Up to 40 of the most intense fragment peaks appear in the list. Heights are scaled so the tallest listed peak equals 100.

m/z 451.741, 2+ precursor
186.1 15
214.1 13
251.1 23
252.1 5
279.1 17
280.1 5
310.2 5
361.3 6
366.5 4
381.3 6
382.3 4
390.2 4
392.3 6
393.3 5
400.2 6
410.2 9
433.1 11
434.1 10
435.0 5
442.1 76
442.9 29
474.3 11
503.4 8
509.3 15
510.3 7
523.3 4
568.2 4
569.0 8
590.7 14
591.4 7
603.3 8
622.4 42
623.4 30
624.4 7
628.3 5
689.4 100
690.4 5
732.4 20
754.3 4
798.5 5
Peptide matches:
* NVWLDQK (prob. 0.90)
PTMs: none | Calculated mass: 901.4658 Da | Backbone bonds with an ion: 4 of 6 | Order not shown by the fragments: N1-V2, Q6-K7
Marked peaks: a(2) (186.1); b(2) (214.1); y(3) (390.2); b(3) (400.2); y(4) (503.4); b(5) (628.3); y(5) (689.4); y(5) M+1 (690.4)

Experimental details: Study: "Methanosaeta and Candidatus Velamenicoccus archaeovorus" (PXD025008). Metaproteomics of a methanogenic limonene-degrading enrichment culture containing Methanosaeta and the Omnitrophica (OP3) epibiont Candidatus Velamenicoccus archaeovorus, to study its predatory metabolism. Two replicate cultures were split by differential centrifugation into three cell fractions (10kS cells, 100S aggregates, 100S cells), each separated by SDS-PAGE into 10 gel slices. Recorded for this sample: run type: fraction series; organism: Methanosaeta and Candidatus Velamenicoccus archaeovorus (enrichment culture); material: cells; medium: methanogenic medium with limonene as carbon source; extract: 10 000 S pellet (10kS cells); fraction: gel slice 01. The enzyme used for digestion was trypsin. Peptides were fragmented with CID and the spectra were recorded on LTQ Orbitrap Velos. Expect fragment mass errors of up to 0.5 m/z.